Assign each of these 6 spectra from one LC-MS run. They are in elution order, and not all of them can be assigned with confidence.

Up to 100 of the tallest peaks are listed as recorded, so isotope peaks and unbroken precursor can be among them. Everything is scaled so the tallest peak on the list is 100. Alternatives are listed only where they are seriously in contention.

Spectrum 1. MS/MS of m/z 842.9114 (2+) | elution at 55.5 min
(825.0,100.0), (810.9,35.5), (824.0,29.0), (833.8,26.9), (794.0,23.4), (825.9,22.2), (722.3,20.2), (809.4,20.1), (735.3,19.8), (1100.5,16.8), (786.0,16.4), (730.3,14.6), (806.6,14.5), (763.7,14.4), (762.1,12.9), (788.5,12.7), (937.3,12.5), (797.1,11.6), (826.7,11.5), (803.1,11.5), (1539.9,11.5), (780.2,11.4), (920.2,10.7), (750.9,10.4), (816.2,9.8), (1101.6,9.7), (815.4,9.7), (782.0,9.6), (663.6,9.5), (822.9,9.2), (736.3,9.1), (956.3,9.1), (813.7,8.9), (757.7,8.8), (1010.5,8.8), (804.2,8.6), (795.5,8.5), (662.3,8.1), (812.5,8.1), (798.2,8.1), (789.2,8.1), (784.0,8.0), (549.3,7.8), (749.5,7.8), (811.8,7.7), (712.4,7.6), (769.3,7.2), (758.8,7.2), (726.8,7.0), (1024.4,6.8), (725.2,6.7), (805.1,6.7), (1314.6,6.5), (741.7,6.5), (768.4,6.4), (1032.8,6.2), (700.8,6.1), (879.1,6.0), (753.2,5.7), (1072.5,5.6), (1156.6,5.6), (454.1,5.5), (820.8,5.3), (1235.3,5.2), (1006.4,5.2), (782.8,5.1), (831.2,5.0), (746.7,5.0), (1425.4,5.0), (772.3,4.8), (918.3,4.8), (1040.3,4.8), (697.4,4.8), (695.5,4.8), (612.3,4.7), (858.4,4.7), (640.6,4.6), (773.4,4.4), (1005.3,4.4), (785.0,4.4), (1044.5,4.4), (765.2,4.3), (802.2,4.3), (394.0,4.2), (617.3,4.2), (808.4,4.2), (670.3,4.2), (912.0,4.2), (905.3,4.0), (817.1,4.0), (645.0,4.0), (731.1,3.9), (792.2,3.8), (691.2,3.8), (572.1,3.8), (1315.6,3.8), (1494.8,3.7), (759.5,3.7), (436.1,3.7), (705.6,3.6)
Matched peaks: 662.3 (y_6+); 809.4 (y_7+); 937.3 (y_8+); 1100.5 (y_9+); 1314.6 (y_11+); 454.1 (b_4-H2O+); 730.3 (b_6-H2O+); 858.4 (b_7-H2O+); 1006.4 (b_8-NH3+); 833.8 (parent-H2O++); 731.1 (b_6-H2O+ 13C); 1101.6 (y_9+ 13C); 1315.6 (y_11+ 13C)
Potential peptides: {"EIQTLM(+31.99)QFGDTEIK": "40%"}

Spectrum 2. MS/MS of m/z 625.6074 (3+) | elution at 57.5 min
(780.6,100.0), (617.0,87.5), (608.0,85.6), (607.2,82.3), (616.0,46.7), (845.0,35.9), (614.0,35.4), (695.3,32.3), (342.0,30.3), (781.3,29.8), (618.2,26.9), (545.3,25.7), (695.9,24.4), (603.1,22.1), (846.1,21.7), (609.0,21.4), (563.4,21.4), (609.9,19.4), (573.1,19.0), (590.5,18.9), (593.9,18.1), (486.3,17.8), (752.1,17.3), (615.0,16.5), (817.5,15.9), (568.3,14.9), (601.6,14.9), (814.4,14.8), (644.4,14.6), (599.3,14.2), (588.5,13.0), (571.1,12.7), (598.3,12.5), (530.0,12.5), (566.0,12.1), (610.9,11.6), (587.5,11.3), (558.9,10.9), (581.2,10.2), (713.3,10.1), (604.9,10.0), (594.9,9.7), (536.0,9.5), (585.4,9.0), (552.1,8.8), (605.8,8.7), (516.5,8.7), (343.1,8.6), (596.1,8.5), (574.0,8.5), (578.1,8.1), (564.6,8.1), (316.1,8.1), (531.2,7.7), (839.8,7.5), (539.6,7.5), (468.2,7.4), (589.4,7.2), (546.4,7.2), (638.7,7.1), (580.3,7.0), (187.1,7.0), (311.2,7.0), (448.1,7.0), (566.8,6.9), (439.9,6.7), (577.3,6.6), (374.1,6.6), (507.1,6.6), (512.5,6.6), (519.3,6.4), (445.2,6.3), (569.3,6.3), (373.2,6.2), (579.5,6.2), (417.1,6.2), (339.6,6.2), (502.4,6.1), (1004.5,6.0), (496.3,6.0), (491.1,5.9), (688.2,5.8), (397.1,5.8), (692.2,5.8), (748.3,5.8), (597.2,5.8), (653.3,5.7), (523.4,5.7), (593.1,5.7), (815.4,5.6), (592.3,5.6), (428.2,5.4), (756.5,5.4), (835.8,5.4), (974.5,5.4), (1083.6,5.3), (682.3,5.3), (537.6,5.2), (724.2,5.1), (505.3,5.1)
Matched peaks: no ion series assigned
Potential peptides: no confident match

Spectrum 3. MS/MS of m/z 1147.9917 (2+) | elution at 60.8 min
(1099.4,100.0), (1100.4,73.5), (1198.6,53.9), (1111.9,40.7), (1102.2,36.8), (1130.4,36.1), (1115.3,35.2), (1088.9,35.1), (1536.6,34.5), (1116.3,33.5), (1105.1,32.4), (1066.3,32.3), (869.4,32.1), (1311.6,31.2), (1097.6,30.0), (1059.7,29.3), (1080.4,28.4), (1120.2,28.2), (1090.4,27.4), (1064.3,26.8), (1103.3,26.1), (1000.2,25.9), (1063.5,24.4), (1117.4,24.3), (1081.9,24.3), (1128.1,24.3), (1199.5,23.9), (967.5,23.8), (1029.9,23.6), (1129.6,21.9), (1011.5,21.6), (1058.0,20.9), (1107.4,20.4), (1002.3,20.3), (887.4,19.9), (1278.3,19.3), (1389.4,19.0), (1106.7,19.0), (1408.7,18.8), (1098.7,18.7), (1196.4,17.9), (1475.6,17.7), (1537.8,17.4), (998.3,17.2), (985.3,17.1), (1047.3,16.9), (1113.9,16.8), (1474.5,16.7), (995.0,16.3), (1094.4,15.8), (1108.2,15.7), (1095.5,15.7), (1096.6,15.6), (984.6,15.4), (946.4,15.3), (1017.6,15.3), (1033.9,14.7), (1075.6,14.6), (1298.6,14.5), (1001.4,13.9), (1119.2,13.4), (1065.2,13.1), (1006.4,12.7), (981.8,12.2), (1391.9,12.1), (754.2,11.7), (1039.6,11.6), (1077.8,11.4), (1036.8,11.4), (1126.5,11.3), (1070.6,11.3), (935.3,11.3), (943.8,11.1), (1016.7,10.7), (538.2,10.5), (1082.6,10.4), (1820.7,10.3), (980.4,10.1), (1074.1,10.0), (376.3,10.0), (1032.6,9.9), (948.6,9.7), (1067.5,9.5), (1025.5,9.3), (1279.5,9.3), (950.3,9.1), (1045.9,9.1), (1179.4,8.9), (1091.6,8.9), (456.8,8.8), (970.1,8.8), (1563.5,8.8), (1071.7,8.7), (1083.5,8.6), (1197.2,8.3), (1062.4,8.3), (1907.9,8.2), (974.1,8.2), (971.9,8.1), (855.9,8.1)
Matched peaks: 538.2 (y_4+); 869.4 (y_7+); 998.3 (y_8+); 1099.4 (y_9+); 1198.6 (y_10+); 1311.6 (y_11+); 1474.5 (y_12+); 1097.6 (b_9+); 1196.4 (b_10+); 1080.4 (b_9-NH3+); 1179.4 (b_10-NH3+); 1408.7 (b_12-H2O+); 1098.7 (b_9+ 13C); 1100.4 (y_9+ 13C); 1197.2 (b_10+ 13C); 1199.5 (y_10+ 13C); 1475.6 (y_12+ 13C)
Potential peptides: {"NNSDQM(+31.99)VYIVTEDTDDFTR": "85%"}
Chemical formula: C94H143N25O40S
Explained intensity: 26%
Cleavages seen: 7 of 18

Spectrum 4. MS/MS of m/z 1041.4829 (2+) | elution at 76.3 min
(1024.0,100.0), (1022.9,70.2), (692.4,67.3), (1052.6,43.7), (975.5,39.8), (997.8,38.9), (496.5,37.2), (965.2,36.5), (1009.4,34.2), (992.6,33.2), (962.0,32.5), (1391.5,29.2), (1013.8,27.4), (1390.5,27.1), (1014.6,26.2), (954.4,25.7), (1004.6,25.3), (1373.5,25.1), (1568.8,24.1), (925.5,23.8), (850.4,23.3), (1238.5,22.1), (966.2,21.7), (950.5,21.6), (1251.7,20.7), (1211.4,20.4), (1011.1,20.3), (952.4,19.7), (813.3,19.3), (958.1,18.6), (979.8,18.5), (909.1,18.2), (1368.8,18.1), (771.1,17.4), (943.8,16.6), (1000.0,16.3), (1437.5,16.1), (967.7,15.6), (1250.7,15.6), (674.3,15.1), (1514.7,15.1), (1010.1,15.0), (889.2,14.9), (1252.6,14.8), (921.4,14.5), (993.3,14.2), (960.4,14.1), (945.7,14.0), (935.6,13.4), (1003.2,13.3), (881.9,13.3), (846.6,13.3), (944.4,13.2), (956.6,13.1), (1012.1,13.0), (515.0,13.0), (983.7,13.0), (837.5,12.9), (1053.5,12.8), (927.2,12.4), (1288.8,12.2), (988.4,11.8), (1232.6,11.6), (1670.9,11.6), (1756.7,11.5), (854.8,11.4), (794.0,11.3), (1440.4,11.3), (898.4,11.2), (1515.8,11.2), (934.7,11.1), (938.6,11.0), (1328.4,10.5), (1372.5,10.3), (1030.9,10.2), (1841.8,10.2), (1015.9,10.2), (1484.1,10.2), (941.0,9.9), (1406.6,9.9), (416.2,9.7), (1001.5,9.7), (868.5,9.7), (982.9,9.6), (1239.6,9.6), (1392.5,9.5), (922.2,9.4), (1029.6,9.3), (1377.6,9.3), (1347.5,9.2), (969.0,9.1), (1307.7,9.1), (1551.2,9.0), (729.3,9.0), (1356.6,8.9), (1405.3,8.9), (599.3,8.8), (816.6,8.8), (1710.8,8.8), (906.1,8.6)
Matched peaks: 496.5 (y_4+); 692.4 (y_6+); 850.4 (y_8+); 965.2 (y_9+); 1052.6 (y_10+); 1238.5 (y_11+); 1514.7 (y_13+); 1232.6 (b_9+); 1390.5 (b_11+); 674.3 (y_6-H2O+); 1372.5 (b_11-H2O+); 1373.5 (b_11-NH3+); 966.2 (y_9+ 13C); 1053.5 (y_10+ 13C); 1239.6 (y_11+ 13C); 1391.5 (b_11+ 13C); 1515.8 (y_13+ 13C)
Potential peptides: {"IQM(+31.99)YFEWSDGTPVTFTK": "85%"}
Chemical formula: C96H136N20O30S
Explained intensity: 23%
Cleavages seen: 7 of 16

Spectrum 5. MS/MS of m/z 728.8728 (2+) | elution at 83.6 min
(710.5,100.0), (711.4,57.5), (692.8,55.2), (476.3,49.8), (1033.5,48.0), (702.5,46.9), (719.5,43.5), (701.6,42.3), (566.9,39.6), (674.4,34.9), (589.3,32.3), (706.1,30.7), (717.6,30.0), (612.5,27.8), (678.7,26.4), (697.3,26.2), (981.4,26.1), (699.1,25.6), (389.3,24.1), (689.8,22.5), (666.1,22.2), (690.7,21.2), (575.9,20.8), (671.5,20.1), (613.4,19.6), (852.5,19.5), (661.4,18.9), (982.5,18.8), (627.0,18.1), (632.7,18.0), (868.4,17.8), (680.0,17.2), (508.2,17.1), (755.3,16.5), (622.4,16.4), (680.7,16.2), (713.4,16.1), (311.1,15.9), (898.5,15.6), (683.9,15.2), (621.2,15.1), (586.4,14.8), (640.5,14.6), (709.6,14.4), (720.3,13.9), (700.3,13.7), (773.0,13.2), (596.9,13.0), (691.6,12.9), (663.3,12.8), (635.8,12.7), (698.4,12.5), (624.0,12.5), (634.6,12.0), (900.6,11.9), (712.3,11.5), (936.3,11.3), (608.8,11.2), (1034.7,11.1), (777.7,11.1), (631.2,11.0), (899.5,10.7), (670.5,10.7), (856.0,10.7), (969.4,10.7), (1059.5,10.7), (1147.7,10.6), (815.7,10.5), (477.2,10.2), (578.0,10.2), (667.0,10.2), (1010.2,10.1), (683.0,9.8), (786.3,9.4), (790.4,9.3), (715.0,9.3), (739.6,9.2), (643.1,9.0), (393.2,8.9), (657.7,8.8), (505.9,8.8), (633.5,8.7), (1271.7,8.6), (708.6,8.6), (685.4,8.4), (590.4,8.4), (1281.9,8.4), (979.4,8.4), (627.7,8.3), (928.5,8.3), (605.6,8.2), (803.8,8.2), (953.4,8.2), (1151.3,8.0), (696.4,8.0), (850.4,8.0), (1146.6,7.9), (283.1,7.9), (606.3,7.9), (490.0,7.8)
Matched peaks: 389.3 (y_3+); 476.3 (y_4+); 589.3 (y_5+); 702.5 (y_6+); 815.7 (y_7+); 1059.5 (y_9+); 1146.6 (y_10+); 311.1 (b_2+); 755.3 (b_6+); 868.4 (b_7+); 981.4 (b_8+); 685.4 (y_6-NH3+); 283.1 (a_2+); 719.5 (parent-H2O++); 477.2 (y_4+ 13C); 590.4 (y_5+ 13C); 982.5 (b_8+ 13C)
Potential peptides: {"M(+31.99)FSDEILLSLTR": "35%"}

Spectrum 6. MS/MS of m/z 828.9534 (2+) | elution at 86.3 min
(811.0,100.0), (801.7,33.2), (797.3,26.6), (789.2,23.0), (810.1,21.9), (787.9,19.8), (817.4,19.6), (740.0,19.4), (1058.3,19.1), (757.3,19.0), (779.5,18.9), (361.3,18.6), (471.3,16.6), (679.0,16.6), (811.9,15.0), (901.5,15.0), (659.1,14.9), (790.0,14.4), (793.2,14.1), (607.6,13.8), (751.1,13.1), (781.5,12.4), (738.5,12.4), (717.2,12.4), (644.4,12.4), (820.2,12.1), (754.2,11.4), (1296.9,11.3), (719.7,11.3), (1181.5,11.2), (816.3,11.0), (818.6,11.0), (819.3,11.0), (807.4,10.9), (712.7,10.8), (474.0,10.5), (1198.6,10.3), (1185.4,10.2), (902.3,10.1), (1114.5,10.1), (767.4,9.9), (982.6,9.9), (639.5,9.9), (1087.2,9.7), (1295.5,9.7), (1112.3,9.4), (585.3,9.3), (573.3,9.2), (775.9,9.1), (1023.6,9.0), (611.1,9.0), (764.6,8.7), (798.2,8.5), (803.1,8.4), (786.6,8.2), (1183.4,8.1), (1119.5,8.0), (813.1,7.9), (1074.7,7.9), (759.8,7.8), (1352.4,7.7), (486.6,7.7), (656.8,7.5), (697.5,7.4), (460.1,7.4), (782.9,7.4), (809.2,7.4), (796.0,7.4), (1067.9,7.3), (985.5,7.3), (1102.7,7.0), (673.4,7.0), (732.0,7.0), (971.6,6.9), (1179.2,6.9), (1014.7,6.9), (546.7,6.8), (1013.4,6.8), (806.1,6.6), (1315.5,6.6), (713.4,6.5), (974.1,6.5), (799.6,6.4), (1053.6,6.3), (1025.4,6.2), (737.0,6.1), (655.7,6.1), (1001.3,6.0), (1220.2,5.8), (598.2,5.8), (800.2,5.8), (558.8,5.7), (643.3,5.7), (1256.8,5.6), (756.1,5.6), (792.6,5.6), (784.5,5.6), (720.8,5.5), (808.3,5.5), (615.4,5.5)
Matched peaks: 361.3 (y_3+); 573.3 (y_5+); 901.5 (y_8+); 1014.7 (y_9+); 643.3 (b_5+); 985.5 (b_8+); 1296.9 (b_11+); 738.5 (b_6-H2O+); 615.4 (a_5+); 820.2 (parent-H2O++); 902.3 (y_8+ 13C)
Potential peptides: {"VLIDW(+15.99)INDVLVGER": "35%"}

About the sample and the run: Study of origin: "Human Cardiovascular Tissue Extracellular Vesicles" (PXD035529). Conditions of this sample: organism: Homo sapiens; material: carotid artery tissue extracellular vesicles. Peptides were produced with trypsin as the protease. For these measurements the instrument was Orbitrap Fusion Lumos and fragmentation was done by CID. Low-resolution MS/MS; allow 0.5 m/z on fragment masses.